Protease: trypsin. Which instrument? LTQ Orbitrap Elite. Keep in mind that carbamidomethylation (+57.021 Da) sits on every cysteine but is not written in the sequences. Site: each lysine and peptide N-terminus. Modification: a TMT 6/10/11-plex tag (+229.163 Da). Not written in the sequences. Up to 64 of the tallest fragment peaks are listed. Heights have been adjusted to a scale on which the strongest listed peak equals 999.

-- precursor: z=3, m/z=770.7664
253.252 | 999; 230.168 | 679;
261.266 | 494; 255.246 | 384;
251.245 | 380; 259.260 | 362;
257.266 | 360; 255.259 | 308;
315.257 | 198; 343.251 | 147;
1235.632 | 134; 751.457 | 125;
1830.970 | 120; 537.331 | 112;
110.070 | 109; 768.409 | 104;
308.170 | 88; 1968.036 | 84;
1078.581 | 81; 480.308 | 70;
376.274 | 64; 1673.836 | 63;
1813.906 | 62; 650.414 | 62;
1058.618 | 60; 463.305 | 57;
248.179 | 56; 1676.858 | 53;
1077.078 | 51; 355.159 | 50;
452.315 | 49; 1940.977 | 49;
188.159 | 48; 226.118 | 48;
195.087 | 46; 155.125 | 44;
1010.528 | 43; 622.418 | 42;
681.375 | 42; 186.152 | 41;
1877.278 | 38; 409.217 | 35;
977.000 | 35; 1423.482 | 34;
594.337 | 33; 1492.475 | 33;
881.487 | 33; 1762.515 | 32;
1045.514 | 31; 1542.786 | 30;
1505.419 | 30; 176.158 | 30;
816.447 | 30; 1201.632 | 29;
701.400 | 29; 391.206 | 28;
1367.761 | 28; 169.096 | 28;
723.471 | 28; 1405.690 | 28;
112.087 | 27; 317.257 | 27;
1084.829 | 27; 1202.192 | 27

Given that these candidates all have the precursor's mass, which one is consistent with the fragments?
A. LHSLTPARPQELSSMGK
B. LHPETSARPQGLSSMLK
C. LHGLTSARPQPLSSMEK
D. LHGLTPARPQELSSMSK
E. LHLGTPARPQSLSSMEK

Answer: D, LHGLTPARPQELSSMSK. b and y ions matched in the spectrum: 6 for A, 5 for B, 9 for C, 15 for D and 9 for E.

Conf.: 99%
Fragment assignments: y1 at 376.27 | y2 at 463.31 | y3 at 594.34 | y4 at 681.38 | y5 at 768.41 | y6 at 881.49 | y7 at 1010.53 | y9 at 1235.63 | y15 at 1830.97 | y16 at 1968.04 | b1 at 343.25 | b2 at 480.31 | b3 at 537.33 | b4 at 650.41 | b5 at 751.46 | y12-NH3 at 1542.79 | b8-NH3 at 1058.62 | a1 at 315.26 | a2 at 452.32 | a4 at 622.42 | HGL internal at 308.17 | PQE internal at 355.16 | HGLT internal at 409.22 | imm. H at 110.07 | imm. R-NH3 at 112.09 | whole tag at 230.17